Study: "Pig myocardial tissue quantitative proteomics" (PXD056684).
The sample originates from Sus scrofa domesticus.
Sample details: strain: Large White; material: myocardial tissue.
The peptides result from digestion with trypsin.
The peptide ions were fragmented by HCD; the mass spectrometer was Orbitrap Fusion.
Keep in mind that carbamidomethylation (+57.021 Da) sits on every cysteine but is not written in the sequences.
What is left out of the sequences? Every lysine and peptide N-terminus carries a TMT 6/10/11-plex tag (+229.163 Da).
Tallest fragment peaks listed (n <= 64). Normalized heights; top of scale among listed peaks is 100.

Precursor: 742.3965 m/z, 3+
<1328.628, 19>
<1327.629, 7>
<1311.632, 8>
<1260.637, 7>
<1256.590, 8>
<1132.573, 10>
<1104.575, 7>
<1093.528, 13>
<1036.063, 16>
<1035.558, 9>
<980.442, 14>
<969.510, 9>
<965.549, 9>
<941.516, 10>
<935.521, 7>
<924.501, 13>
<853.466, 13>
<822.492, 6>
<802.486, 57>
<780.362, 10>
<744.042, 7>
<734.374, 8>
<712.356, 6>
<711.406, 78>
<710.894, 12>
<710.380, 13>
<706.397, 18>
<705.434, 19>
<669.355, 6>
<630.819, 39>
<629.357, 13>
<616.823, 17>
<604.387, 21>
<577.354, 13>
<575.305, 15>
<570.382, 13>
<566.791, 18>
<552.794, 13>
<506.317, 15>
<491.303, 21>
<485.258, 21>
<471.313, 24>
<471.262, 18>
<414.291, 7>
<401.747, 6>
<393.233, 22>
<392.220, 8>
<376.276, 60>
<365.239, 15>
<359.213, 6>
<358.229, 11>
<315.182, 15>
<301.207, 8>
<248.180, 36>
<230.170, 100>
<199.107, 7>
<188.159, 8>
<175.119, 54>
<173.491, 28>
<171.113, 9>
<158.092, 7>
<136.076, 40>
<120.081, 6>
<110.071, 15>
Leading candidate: ARGDGPWYQYPTIDK, 99%
PTMs: only the fixed ones | Elemental formula: C97[13C]8H155N23[15N]2O28 | Cleavages seen: 11 of 14 | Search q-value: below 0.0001 | Taxon: Sus scrofa | Precursor neutral mass: 2224.168 Da | Order not fixed by the main ion series: R2-D4, G5-P6
Explained peaks: 136.076 imm(Y) | 230.170 whole tag | 301.207 b1 | 315.182 b4(2+) | 376.276 y1 | 392.220 b6(2+) | 393.233 y5-NH3(2+) | 401.747 y5(2+) | 485.258 b7(2+) | 491.303 y2 | 566.791 b8(2+) | 604.387 y3 | 629.357 b4 | 630.819 b9(2+) | 669.355 b5-NH3 | 705.434 y4 | 712.356 b10(2+) | 802.486 y5 | 941.516 a7 | 965.549 y6 | 969.510 b7 | 1104.575 a8 | 1132.573 b8 | 1260.637 b9
Probable second peptide in the scan: YLAEFATGNDR, 2+, precursor 743.38. Ions: 175.119 y1 | 506.317 b2 | 577.354 b3 | 706.397 b4 | 780.362 y7 | 853.466 b5 | 924.501 b6 | 980.442 y9 | 1093.528 y10